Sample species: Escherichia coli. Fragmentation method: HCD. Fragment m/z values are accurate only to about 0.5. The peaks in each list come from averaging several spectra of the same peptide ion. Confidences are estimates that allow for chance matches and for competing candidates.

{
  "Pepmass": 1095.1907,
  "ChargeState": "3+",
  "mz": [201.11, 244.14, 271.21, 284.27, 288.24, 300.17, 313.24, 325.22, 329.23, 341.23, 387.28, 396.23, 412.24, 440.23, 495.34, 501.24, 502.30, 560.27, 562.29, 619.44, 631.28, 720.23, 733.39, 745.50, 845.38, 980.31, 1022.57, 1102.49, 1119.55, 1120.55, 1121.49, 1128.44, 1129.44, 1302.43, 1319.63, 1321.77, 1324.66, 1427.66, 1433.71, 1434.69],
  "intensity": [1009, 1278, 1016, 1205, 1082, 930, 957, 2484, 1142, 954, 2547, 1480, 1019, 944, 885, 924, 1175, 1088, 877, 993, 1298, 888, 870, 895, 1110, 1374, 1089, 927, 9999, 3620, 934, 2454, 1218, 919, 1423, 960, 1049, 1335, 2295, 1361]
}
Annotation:
271.21  y2-NH3+
284.27  b3+
288.24  y2+
387.28  y3+
502.30  y4+
560.27  y9++
562.29  b5+
619.44  b6+
631.28  y5+
745.50  y6+
980.31  y17++
1022.57  y8+
1102.49  y9-NH3+
1119.55  y9+
1120.55  y9+ iso1
1128.44  b10+
1129.44  b10+ iso1
1319.63  y11+
Match: LAVYDGSC[+57.0215]FDPVQAVINN[+0.9840]SLPNYNEDVLR
Estimated confidence: 0.55
Also possible: LAVYDGSC[+57.0215]FDPVQAVIN[+0.9840]NSLPNYNEDVLR, probability 0.40
From protein: Asparagine--tRNA ligase (asnS, P0A8M0)